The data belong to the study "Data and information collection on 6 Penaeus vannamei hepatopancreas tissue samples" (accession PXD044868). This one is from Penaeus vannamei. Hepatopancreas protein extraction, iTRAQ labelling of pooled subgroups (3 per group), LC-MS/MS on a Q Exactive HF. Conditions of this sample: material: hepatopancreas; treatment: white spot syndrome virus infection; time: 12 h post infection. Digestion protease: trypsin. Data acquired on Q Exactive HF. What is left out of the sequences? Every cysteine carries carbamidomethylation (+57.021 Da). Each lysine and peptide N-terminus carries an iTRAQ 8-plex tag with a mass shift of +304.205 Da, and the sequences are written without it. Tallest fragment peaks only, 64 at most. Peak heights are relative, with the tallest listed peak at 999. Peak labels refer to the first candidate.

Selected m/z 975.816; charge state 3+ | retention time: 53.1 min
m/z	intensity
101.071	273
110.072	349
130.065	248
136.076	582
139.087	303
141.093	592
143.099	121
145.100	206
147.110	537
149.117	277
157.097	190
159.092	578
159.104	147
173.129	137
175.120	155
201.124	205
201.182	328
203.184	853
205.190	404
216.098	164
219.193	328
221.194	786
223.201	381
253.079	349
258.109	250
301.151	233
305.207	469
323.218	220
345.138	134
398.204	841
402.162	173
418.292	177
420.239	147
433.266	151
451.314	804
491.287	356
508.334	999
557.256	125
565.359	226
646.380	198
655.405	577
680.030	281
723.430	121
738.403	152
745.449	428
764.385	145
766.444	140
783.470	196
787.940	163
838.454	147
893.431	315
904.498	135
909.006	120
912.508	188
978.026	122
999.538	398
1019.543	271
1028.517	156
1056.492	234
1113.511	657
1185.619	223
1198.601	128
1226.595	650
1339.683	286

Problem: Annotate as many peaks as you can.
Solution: 101.071 (Q immonium), 136.076 (Y immonium), 159.092 (W immonium), 345.138 (internal-SQE), 402.162 (internal-GSQE), 451.314 (y1), 491.287 (b1), 508.334 (y2), 655.405 (y3), 764.385 (b4), 766.444 (y4-NH3), 783.470 (y4), 893.431 (b5), 912.508 (y5), 999.538 (y6), 1056.492 (b6), 1113.511 (b7), 1185.619 (y7), 1198.601 (a8), 1226.595 (b8), 1339.683 (b9)

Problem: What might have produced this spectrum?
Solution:
1) WGSEEYGLIGSQEWSEQFGK - 0.99

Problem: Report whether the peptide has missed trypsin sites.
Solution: None.

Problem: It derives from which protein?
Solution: glutamate carboxypeptidase II (C7M84_003149, A0A423TNU3), residues 426 to 445.

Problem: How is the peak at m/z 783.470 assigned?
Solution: At m/z 783.470: y4, corresponding to the last 4 residues (QFGK), charge 1+.